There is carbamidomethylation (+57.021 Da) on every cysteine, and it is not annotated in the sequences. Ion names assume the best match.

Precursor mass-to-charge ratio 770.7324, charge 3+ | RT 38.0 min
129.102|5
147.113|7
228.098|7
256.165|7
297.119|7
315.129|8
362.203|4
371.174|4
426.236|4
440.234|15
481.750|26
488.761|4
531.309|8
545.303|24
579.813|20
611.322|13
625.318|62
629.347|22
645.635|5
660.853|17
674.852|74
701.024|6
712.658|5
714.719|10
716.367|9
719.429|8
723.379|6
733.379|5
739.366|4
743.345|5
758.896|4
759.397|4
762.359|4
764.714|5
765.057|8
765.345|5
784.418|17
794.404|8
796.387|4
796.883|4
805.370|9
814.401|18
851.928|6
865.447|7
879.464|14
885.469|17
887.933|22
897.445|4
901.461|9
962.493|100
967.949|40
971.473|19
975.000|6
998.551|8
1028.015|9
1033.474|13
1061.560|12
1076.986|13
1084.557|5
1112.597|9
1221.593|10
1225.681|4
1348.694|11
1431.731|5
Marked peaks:
ion	m/z
y_1	147.113
y_3	362.203
y_7	794.404
y_8	865.447
y_9	962.493
y_9++	481.750
y_10	1061.560
y_11	1221.593
y_13	1431.731
y_13++	716.367
y_14++	796.387
y_17++	971.473
y_18++	1028.015
y_19++	1084.557
b_3	256.165
b_7	719.429
b_8	879.464
b_8++	440.234
b_9++	488.761
b_10++	545.303
b_11++	625.318
b_12	1348.694
b_12++	674.852
b_13++	723.379
b_14++	758.896
b_16++	851.928
b_17++	901.461
b_18++	975.000
y_1-H2O	129.102
precursor-NH3+++	765.057
CPL internal	371.174
b_14++ M+1	759.397
y_14++ M+1	796.883
Peptide matches:
  AALLGRHCPLCVPAGEVFSQK (very strong)
Modified residues: only the fixed ones
Explained intensity: 60%
Bond coverage: 15 of 20
Residues whose order the peaks leave open: G5-H7, G15-E16, S19-Q20

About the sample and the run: Fragmentation was carried out by HCD. The peptides are synthetic standards.